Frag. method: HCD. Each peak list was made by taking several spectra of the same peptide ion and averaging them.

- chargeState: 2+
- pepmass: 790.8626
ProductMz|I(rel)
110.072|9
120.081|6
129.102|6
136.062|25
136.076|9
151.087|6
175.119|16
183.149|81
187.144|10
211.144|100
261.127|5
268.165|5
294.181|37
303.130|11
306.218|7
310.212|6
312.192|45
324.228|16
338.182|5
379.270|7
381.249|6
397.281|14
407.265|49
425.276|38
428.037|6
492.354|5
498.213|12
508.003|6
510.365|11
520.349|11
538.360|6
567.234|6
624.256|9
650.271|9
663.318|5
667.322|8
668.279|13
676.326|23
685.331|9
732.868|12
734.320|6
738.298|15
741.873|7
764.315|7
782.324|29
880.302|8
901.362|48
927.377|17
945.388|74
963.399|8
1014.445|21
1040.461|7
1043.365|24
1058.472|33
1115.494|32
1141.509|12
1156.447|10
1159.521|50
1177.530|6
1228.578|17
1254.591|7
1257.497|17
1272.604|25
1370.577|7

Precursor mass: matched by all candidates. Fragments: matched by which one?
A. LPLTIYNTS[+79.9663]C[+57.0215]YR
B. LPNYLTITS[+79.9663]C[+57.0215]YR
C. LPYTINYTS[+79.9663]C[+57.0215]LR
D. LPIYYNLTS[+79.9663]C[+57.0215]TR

Option A.

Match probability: 90%
Could also be: LPLTIYNT[+79.9663]SC[+57.0215]YR (10%)
Peak annotations (best match): 211.144: b2; 183.149: a2; 945.388: y7-H3PO4; 1159.521: y9-H3PO4; 407.265: b4-H2O; 312.192: internal-PLT; 425.276: b4; 294.181: internal-PLT-H2O; 1058.472: y8-H3PO4; 1272.604: y10-H3PO4; 1043.365: y7; 1257.497: y9; 175.119: y1; 324.228: b3; 397.281: a4; 668.279: y5-H3PO4; 498.213: y3; 520.349: b5-H2O; 510.365: a5; 1156.447: y8; 685.331: y11-H3PO4²⁺; 136.076: Y immonium; 880.302: y6; 306.218: b3-H2O; 1370.577: y10; 741.873: p-H3PO4²⁺; 567.234: y4-H3PO4; 538.360: b5; 734.320: y11²⁺; 338.182: y2